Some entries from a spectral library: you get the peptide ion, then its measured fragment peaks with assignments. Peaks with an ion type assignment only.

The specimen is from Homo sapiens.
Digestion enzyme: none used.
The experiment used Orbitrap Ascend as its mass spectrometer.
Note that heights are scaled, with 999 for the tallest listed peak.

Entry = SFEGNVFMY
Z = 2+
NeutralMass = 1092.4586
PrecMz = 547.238
| Peak m/z | rel. int. | Ion |
| ---: | ---: | ---: |
| 120.081 | 752 | imm F |
| 136.076 | 881 | imm Y |
| 182.082 | 999 | y1 |
| 207.113 | 477 | a2 |
| 235.108 | 61 | b2 |
| 251.122 | 160 | FM-CO internal |
| 279.116 | 83 | FM internal |
| 283.103 | 57 | EGN-H2O internal |
| 301.115 | 63 | EGN internal |
| 313.122 | 407 | y2 |
| 400.185 | 96 | EGNV internal |
| 403.163 | 57 | b4-H2O |
| 517.205 | 75 | b5-H2O |
| 518.195 | 68 | b5-NH3 |
| 535.214 | 88 | b5 |
| 606.288 | 58 | a6 |
| 616.274 | 254 | b6-H2O |
| 617.255 | 215 | b6-NH3 |
| 634.285 | 453 | b6 |
| 763.342 | 80 | b7-H2O |
| 764.328 | 226 | b7-NH3 |
| 781.354 | 198 | b7 |
| 895.370 | 56 | b8-NH3 |
$$$$
Probability correct: 0.99

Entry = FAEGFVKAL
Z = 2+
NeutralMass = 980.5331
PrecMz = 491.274
| Peak m/z | rel. int. | Ion |
| ---: | ---: | ---: |
| 120.081 | 999 | imm F |
| 132.102 | 76 | y1 |
| 191.118 | 568 | a2 |
| 203.139 | 45 | y2 |
| 219.113 | 244 | b2 |
| 228.170 | 93 | VK internal |
| 304.166 | 23 | GFV internal |
| 316.130 | 21 | EGF-H2O internal |
| 331.234 | 221 | y3 |
| 334.139 | 69 | EGF internal |
| 348.155 | 28 | b3 |
| 405.178 | 34 | b4 |
| 430.302 | 96 | y4 |
| 433.208 | 47 | EGFV internal |
| 577.369 | 24 | y5 |
| 634.393 | 188 | y6 |
| 745.424 | 122 | y7-H2O |
| 763.435 | 399 | y7 |
| 834.473 | 224 | y8 |
| 850.447 | 55 | b8 |
$$$$
Probability correct: 0.99

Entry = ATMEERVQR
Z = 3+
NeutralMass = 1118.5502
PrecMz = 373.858
| Peak m/z | rel. int. | Ion |
| ---: | ---: | ---: |
| 145.097 | 30 | a2 |
| 173.092 | 35 | b2 |
| 175.119 | 84 | y1 |
| 279.677 | 59 | y4^2 |
| 402.246 | 61 | y3 |
| 687.390 | 189 | y5 |
| 799.403 | 70 | y6-NH3 |
| 816.430 | 199 | y6 |
| 947.473 | 999 | y7 |
| 1048.520 | 582 | y8 |
$$$$
Probability correct: 0.99

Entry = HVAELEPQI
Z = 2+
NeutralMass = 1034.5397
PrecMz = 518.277
| Peak m/z | rel. int. | Ion |
| ---: | ---: | ---: |
| 110.071 | 41 | imm H |
| 132.102 | 59 | y1 |
| 209.140 | 80 | a2 |
| 226.119 | 356 | PQ internal |
| 237.135 | 128 | b2 |
| 242.150 | 38 | y2-H2O |
| 243.134 | 59 | y2-NH3 |
| 260.161 | 31 | y2 |
| 290.162 | 31 | b3-H2O |
| 308.172 | 32 | b3 |
| 340.187 | 172 | y3-NH3 |
| 357.213 | 337 | y3 |
| 419.204 | 12 | b4-H2O |
| 437.215 | 119 | b4 |
| 509.760 | 22 | precursor-NH3^2 |
| 522.302 | 37 | a5 |
| 532.288 | 14 | b5-H2O |
| 550.299 | 180 | b5 |
| 651.346 | 140 | a6 |
| 661.329 | 62 | b6-H2O |
| 679.341 | 999 | b6 |
| 776.392 | 16 | b7 |
| 904.452 | 166 | b8 |
$$$$
Probability correct: 0.99

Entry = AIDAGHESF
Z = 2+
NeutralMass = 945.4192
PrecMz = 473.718
| Peak m/z | rel. int. | Ion |
| ---: | ---: | ---: |
| 110.071 | 85 | imm H |
| 120.081 | 227 | imm F |
| 157.134 | 827 | a2 |
| 166.086 | 196 | y1 |
| 185.129 | 87 | b2 |
| 300.155 | 52 | b3 |
| 324.129 | 59 | GHE internal |
| 381.152 | 221 | DAGH internal |
| 395.168 | 55 | AGHE internal |
| 519.219 | 89 | y4 |
| 576.242 | 89 | y5 |
| 647.277 | 121 | y6 |
| 744.297 | 244 | y7-H2O |
| 762.306 | 999 | y7 |
| 875.394 | 64 | y8 |
$$$$
Probability correct: 0.99